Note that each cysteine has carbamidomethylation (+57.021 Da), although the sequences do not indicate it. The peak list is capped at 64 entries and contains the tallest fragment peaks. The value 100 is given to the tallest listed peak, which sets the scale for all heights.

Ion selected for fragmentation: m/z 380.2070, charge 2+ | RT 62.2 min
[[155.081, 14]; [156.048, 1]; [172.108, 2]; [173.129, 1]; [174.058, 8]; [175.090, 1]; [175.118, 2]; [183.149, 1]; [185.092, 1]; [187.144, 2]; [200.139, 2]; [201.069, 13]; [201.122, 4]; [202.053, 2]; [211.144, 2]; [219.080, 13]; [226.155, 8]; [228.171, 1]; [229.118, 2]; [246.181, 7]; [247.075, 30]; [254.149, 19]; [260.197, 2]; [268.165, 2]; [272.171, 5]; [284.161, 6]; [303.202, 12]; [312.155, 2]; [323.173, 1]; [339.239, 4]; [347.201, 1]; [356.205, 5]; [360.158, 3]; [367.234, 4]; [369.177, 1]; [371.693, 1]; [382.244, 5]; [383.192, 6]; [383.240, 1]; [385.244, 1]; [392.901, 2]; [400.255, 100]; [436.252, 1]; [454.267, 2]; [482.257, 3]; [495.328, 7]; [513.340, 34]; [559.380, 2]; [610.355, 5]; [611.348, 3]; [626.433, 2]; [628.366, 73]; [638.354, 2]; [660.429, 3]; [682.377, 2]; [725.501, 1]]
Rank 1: MDLPGVK
Confidence: almost certain, 99%
Elemental formula: C33H58N8O10S | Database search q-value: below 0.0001 | Protein match: Small heat shock protein (Class I) (hspC, O67316) | Location: 56-62 | Taxon: Aquifex aeolicus | Residues the ladder does not order: V6-K7
Assigned peaks:
mz,ion
246.181,y2 +VK
303.202,y3 +G
400.255,y4 +P
513.340,y5 +L
628.366,y6 +D
247.075,b2 +MD
360.158,b3 +L
228.171,y2-H2O
382.244,y4-H2O
610.355,y6-H2O
219.080,a2
371.693,precursor-NH3^2+
155.081,internal-PG
183.149,internal-LP-CO
201.122,internal-DL-CO
211.144,internal-LP
229.118,internal-DL
254.149,internal-PGV
268.165,internal-LPG
367.234,internal-LPGV
383.192,internal-DLPG

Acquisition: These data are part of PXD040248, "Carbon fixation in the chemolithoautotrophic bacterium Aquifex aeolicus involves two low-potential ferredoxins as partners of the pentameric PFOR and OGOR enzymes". Taxonomy: Aquifex aeolicus. Proteins were subjected to digestion with trypsin. Note that the data were acquired on Q Exactive with HCD fragmentation.